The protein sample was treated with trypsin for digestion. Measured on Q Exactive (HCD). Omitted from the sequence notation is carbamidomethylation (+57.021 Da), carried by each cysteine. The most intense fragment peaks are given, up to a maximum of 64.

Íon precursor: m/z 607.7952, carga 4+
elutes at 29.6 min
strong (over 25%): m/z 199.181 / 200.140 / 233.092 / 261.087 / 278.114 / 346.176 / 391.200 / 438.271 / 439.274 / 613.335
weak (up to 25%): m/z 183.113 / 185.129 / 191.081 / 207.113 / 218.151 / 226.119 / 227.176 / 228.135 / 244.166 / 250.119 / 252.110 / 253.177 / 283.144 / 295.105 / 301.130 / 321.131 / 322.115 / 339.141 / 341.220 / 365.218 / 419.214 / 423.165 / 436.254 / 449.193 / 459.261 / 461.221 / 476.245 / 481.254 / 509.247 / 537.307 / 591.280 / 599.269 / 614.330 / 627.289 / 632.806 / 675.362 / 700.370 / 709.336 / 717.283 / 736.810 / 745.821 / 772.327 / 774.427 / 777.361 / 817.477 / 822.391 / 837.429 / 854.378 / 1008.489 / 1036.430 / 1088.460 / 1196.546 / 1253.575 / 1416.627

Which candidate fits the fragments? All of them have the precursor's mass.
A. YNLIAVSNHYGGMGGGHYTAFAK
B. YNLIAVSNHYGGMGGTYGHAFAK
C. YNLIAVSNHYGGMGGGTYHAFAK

Choice A (YNLIAVSNHYGGMGGGHYTAFAK).

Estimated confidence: 99%
Peak identities: 218.15 is y2+, 365.22 is y3+, 183.11 is y3++, 436.25 is y4+, 537.31 is y5+, 700.37 is y6+, 837.43 is y7+, 419.21 is y7++, 476.25 is y9++, 1008.49 is y10+, 1196.55 is y12+, 1253.58 is y13+, 627.29 is y13++, 1416.63 is y14+, 777.36 is y15++, 278.11 is b2+, 391.20 is b3+, 200.14 is y2-H2O+, 261.09 is b2-NH3+, 250.12 is a2+, 252.11 is internal GGH, 321.13 is internal SNH-H2O, 339.14 is internal SNH, 341.22 is internal NLI